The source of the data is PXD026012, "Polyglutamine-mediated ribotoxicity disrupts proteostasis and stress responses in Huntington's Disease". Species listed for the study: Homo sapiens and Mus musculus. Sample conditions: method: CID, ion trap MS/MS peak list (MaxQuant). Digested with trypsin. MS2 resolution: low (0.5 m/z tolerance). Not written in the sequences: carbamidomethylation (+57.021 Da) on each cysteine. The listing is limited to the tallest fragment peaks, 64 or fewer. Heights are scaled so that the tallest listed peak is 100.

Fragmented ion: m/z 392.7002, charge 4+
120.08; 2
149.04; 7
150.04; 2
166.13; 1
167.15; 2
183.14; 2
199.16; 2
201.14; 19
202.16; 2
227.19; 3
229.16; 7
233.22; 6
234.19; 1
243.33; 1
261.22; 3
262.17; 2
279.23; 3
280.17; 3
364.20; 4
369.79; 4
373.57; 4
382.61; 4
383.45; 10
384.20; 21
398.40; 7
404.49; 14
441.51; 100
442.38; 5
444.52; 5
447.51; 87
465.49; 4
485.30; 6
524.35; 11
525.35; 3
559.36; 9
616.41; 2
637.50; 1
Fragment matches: 447.51 is y(10)^3
Putative IDs:
1. INQELEDKLYRM[Oxidation] (high)
Modified residues: oxidation on M12 | Chemical formula: C67H110N18O23S | Error: +0.3 ppm | Matched intensity: 24% | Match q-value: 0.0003